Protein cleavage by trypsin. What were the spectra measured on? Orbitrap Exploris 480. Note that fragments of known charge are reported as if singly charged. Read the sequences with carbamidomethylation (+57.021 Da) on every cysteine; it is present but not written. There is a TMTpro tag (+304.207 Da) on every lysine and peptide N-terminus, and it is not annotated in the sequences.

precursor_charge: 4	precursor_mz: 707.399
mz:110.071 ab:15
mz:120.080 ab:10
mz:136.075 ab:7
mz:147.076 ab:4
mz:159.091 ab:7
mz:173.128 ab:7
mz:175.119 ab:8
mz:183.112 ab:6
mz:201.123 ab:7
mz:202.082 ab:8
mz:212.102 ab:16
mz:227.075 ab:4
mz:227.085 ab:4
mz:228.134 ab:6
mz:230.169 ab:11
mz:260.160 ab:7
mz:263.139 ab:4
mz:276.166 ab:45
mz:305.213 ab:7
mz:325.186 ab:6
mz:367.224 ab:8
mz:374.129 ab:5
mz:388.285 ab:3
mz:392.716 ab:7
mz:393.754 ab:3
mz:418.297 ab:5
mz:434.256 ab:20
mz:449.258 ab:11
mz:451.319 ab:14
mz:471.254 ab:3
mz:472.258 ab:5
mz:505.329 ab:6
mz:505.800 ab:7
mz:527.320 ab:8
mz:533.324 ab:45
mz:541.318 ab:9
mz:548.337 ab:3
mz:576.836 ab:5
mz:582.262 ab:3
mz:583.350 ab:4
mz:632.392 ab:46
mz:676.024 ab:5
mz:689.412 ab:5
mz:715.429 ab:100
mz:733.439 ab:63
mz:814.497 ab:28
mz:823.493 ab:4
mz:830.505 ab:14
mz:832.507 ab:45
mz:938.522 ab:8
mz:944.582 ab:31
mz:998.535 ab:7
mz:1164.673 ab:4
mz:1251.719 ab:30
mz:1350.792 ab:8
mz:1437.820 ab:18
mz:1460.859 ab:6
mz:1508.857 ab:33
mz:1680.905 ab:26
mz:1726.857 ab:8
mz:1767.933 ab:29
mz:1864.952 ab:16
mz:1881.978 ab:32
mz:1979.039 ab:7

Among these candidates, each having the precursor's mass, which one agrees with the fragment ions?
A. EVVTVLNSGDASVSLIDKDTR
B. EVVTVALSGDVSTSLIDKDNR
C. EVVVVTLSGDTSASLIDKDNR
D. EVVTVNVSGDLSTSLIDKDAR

EVVTVLNSGDASVSLIDKDTR, candidate A. b and y ions that find a matching peak: 16 for A, 6 for B, 4 for C and 6 for D.

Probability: 99%
Peaks accounted for:
VT-CO internal 173.13
y1 175.12
VT-H2O internal 183.11
VT internal 201.12
NS internal 202.08
LN internal 228.13
y2 276.17
intact tag 305.21
NSGD internal 374.13
b1 434.26
a2 505.33
b2 533.32
DK internal 548.34
b3 632.39
b4-H2O 715.43
b4 733.44
b5-H2O 814.50
y4 823.49
b5 832.51
y5 938.52
y8 1251.72
y9 1350.79
y10 1437.82
y11 1508.86
y13 1680.91
y14 1767.93
y15-NH3 1864.95
y15 1881.98